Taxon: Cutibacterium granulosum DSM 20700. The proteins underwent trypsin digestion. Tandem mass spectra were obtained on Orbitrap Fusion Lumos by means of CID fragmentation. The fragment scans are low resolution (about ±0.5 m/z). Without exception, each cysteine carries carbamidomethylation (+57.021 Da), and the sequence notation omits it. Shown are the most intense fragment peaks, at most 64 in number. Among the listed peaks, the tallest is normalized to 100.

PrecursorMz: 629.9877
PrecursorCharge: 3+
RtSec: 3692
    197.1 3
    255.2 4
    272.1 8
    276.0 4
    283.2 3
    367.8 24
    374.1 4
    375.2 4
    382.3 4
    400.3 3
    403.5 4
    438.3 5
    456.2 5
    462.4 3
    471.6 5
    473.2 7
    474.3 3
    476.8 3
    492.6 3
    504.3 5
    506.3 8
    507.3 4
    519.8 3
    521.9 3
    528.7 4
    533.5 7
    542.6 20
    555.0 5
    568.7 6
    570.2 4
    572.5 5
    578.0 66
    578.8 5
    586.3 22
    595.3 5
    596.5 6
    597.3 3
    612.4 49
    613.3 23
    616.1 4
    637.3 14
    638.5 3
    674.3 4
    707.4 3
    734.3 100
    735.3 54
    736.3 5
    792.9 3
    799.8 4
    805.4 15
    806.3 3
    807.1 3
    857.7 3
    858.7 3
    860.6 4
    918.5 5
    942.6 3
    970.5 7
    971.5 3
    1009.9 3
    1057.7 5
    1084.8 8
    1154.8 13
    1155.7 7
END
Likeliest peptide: GVSHVLFTEIAPMMAER
Probability correct: 0.99
Modifications: none
Elemental formula: C83H134N22O24S2
Monoisotopic mass: 1886.9383 Da
Error: +1.6 ppm
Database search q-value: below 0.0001
Source protein: Large ribosomal subunit protein bL17 (rplQ, A0A9X5LW11)
Position in protein: 74-90
Fragment matches:
367.8	y6^2
506.3	y4
542.6	b10^2
578.0	b11^2
637.3	y5
734.3	y6
735.3	y6 M+1
792.9	b15^2
805.4	y7
806.3	y7 M+1
918.5	y8
970.5	b9
971.5	b9 M+1
1154.8	b11
1155.7	b11 M+1